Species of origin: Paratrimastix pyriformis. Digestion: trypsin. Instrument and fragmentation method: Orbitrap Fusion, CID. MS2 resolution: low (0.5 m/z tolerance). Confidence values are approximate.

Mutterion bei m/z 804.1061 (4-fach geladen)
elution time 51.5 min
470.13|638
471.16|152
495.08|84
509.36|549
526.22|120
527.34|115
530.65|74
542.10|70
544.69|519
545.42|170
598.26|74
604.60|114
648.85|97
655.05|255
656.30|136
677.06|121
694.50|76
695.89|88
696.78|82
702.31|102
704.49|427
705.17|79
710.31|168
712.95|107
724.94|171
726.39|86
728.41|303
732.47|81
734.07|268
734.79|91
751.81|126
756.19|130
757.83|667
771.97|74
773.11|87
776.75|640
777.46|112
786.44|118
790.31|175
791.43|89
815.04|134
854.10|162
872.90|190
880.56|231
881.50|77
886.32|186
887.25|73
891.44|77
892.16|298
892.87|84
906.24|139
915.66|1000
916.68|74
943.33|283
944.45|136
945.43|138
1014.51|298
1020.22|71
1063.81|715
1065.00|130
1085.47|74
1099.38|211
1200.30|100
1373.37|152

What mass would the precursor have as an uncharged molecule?
Evaluating 4 × (m/z − 1.00728) gives 3212.395 Da.

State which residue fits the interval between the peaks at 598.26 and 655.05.
The observed gap, 56.79, agrees with the residue mass of glycine (G), 57.02.

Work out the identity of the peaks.
y4 (470.13), y6 (598.26), y7 (655.05), y10 (943.33), y12 (1085.47), y15^2 (702.31), y22^2 (1063.81), y23^2 (1099.38), b3 (526.22), b5 (694.50), b7 (880.56), b9^2 (544.69), b14^2 (790.31), b16^2 (906.24), b16^3 (604.60), b21^3 (757.83), b22^3 (776.75), b23^2 (1200.30), b25^3 (872.90), b27^3 (915.66), b30^3 (1020.22), b8^2 or b3-NH3 (509.36), y21^3 or b18^3 (677.06), y9 or y18^2 (886.32), y11 or b18^2 (1014.51), y4 13C (471.16), b7 13C (881.50), y10 13C (944.45)

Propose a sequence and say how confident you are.
(tmt)-APQPAGEHAPASVHAC(cam)C(cam)GTAAGAC(cam)GGAPGC(cam)H
Confidence in the match: 0.99
Close rivals: -

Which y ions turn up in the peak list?
y4, y6, y7, y10, y12, y15, y22 and y23.

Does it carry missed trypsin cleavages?
Zero missed sites.

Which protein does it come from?
Coenzyme A disulfide reductase (PAPYR_10563, A0ABQ8U5N0), residues 617 to 647.